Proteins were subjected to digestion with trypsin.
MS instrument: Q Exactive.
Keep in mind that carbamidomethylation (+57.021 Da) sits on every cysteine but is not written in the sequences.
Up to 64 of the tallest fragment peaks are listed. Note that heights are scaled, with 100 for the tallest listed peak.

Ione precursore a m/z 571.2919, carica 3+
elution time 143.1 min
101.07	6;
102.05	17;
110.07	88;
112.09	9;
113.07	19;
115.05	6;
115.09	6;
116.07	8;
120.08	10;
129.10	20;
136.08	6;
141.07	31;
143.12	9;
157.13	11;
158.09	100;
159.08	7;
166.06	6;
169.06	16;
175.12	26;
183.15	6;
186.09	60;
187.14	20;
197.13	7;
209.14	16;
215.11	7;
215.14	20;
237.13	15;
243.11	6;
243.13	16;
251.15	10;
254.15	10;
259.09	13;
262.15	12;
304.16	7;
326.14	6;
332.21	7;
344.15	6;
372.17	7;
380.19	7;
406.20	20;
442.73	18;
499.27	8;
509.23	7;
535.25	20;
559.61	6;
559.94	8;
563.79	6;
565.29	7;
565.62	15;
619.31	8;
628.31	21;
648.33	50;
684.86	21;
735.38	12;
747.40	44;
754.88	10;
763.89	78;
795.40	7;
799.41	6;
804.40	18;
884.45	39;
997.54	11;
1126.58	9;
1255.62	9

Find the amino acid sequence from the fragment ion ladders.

The precursor at m/z 571.2919, charge 3+, has a neutral mass of 1710.854 Da.

y series from the C-terminal end, starting value H2O + H+ (19.018):
y1 175.12: +156.10 = R
y? 406.20: +231.08 = a gap that fits A + C(+57.02) (order open)
y? 535.25: +129.05 = E
y? 648.33: +113.08 = L/I
y? 747.40: +99.07 = V
y? 884.45: +137.05 = H
y? 997.54: +113.09 = L/I
y? 1126.58: +129.04 = E
y? 1255.62: +129.04 = E
MH+ minus the last y ion: 456.24 = a gap, left open

The b ions, taken from the N-terminus, build up from a proton (1.007):
b2 186.09: +185.08 = a gap that fits A + N, or G + Q (order open)
b3 243.11: +57.02 = G
b4 344.15: +101.04 = T

b 344.15 plus y 1255.62 differs from the neutral mass plus two protons by 113.10 = L/I

Reading, N- to C-terminus: {185.08}GTLEELHVLE{231.08}R (unresolved stretches are given as masses). Each L may be isoleucine.

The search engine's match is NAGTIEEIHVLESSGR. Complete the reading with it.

185.08 = NA (calculated 185.080)
231.08 = SSG (calculated 231.086)
The whole peptide comes to 1710.854 Da, against 1710.854 measured.

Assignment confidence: firm
Assigned peaks: immonium E = 102.05; immonium H = 110.07; immonium R-NH3 = 112.09; GT-H2O internal = 141.07; a2 = 158.09; GT internal = 159.08; b2-NH3 = 169.06; y1 = 175.12; b2 = 186.09; TI-CO internal = 187.14; TI-H2O internal = 197.13; HV-CO internal = 209.14; a3 = 215.11; TI internal = 215.14; HV internal = 237.13; b3 = 243.11; IE internal = 243.13; IH internal = 251.15; EE internal = 259.09; b4-H2O = 326.14; b4 = 344.15; IEE internal = 372.17; EIH internal = 380.19; y4 = 406.20; y8²⁺ = 442.73; y9²⁺ = 499.27; EEIH internal = 509.23; y5 = 535.25; y10²⁺ = 563.79; p-H2O³⁺ = 565.29; p-NH3³⁺ = 565.62; y11-H2O²⁺ = 619.31; y11²⁺ = 628.31; y6 = 648.33; y12²⁺ = 684.86; y13²⁺ = 735.38; y7 = 747.40; y14-H2O²⁺ = 754.88; y14²⁺ = 763.89; y15²⁺ = 799.41; y8 = 884.45; y9 = 997.54; y10 = 1126.58; y11 = 1255.62